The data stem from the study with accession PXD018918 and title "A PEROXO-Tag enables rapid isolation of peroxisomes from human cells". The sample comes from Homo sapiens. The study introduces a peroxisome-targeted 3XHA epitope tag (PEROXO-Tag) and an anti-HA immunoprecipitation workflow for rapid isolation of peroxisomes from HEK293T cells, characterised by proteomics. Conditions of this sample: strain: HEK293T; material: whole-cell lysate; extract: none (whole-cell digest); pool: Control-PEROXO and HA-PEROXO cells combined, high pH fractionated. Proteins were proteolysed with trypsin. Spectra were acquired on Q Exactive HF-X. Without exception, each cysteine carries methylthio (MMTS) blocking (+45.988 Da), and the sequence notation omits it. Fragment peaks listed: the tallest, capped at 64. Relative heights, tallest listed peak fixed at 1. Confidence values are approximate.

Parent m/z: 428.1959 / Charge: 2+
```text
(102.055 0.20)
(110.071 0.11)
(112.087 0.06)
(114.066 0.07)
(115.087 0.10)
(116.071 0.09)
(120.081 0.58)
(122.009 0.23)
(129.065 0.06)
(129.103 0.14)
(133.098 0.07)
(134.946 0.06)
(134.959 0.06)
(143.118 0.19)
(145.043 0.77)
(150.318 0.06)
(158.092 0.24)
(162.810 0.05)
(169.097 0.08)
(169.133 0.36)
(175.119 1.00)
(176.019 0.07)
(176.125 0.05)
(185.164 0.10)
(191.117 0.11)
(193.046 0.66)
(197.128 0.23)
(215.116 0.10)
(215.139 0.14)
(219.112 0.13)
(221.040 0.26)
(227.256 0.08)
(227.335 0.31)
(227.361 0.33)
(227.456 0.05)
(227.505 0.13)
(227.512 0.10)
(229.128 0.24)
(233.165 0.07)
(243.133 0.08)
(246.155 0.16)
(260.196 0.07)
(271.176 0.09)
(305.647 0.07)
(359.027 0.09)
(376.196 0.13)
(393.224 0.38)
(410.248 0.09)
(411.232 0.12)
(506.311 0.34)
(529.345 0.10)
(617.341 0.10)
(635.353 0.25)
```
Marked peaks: y1 = 175.119, y2 = 246.155, y3 = 393.224, y4 = 506.311, y5 = 635.353, b2 = 221.040, y1-NH3 = 158.092, y2-NH3 = 229.128, y3-NH3 = 376.196, y5-H2O = 617.341, a1 = 122.009, a2 = 193.046, int. FA-CO = 191.117, int. EI-CO = 215.139, int. FA = 219.112, int. EI = 243.133, immonium E = 102.055, immonium R-NH3 = 112.087, immonium F = 120.081
ID: CAEIFAR
Certainty: 0.98
Mods: only the fixed ones; Calculated mass: 854.3779 Da; Error: -0.7 ppm; Protein: Phenylalanine--tRNA ligase beta subunit (FARSB, Q9NSD9); Species: Homo sapiens